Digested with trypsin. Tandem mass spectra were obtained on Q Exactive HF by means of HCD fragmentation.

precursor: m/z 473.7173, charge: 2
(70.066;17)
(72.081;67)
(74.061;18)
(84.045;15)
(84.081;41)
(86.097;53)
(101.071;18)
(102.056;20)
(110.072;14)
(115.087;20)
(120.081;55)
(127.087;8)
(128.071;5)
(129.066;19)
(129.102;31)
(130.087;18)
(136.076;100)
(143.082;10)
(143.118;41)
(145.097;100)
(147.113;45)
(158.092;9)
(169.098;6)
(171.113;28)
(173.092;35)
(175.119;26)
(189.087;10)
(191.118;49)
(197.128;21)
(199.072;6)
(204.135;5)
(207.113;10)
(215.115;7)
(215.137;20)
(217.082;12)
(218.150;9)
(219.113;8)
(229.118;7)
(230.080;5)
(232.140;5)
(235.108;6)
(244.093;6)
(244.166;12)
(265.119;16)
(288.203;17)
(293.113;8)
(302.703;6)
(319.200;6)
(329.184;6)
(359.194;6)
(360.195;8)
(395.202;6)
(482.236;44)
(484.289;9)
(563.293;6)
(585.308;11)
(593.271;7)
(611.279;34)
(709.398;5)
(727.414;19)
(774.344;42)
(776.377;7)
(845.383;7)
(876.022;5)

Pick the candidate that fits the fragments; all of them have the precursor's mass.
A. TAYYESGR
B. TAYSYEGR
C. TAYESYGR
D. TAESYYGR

The answer is C. For the b and y ions, the match counts are 6 for A, 6 for B, 8 for C and 6 for D.

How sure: 99%
Labelled peaks: [(74.061, "a1"), (84.045, "Imm-E-H2O"), (102.056, "Imm-E"), (136.076, "Imm-Y"), (145.097, "a2"), (158.092, "y1-NH3"), (173.092, "b2"), (175.119, "y1"), (215.115, "y2-NH3"), (232.140, "y2"), (395.202, "y3"), (482.236, "y4"), (593.271, "y5-H2O"), (611.279, "y5"), (774.344, "y6"), (845.383, "y7")]